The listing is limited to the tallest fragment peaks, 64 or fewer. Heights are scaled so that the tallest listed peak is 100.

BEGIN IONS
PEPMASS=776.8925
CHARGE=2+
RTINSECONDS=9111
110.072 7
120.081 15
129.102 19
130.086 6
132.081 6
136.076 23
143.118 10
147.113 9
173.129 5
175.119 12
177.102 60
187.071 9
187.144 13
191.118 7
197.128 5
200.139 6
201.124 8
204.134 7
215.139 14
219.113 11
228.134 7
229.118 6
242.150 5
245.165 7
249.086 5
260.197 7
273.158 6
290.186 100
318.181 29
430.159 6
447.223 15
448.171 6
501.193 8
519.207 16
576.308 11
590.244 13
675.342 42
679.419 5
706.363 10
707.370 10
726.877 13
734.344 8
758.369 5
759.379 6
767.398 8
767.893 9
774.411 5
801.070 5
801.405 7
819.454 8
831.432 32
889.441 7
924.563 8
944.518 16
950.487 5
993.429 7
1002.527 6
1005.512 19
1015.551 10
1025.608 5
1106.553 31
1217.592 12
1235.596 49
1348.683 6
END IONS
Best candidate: [+57.0215]-FLETGELSTEELK, 80%
Observed mass: 1551.770 Da
Assignments: 290.186 a(2)+, 177.102 a(1)+, 1235.596 y(11)+, 1106.553 y(10)+, 318.181 b(2)+, 1005.512 y(9)+, 129.102 y(1)-H2O+, 447.223 b(3)+, 120.081 imm(F), 1217.592 y(11)-H2O+, 706.363 y(6)+, 767.893 precursor-H2O++, 147.113 y(1)+, 187.071 GE internal, 819.454 y(7)+, 201.124 LS internal, 734.344 b(6)+, 260.197 y(2)+, 1348.683 y(12)+, 130.086 y(1)-NH3+, 173.129 LS-CO internal

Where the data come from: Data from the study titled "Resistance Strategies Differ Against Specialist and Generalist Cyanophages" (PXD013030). Sample conditions: organism: Synechococcus; treatment: cyanophage infection. Cleaved with trypsin. Precursors were fragmented using HCD; instrument: Q Exactive.